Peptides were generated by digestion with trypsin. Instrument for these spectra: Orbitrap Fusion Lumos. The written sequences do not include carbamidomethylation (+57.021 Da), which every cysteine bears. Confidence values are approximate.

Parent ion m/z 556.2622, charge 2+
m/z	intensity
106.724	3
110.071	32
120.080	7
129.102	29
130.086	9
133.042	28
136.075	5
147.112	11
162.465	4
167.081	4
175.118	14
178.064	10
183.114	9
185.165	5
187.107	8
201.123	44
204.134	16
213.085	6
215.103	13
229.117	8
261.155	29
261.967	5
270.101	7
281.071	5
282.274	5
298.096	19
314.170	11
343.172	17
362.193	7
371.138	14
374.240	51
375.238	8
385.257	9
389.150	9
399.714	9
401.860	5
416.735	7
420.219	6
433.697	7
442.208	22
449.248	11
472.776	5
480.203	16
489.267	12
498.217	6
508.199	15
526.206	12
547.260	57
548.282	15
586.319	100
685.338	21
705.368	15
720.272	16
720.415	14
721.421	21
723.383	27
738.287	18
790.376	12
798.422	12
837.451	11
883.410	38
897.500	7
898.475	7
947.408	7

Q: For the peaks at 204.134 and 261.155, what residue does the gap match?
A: The gap is 57.021, which matches glycine (G), residue mass 57.021.

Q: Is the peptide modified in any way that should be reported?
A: Negative.

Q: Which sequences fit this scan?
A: EVCHPDIGGK [0.99]

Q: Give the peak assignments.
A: imm(H) 110.07, y1-H2O 129.10, y1-NH3 130.09, imm(C(cam)) 133.04, y1 147.11, y2-NH3 187.11, a2 201.12, y2 204.13, int. PD 213.09, b2 229.12, y3 261.16, int. CH-CO 270.10, int. CH 298.10, y7^2+ 362.19, b3-H2O 371.14, y4 374.24, b3 389.15, y8-NH3^2+ 433.70, y8^2+ 442.21, y5 489.27, b4-H2O 508.20, b4 526.21, parent-H2O^2+ 547.26, y6 586.32, y7-H2O 705.37, b6-H2O 720.27, y7 723.38, b6 738.29, y8 883.41, b9-H2O 947.41

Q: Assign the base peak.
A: Ion: y6. m/z: 586.319. Corresponds to the last 6 residues (PDIGGK), charge 1+.

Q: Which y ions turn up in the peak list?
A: y1, y2, y3, y4, y5, y6, y7 and y8.

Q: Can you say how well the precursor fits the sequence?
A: The mass error is -2.6 ppm, as the calculated m/z is 556.2637.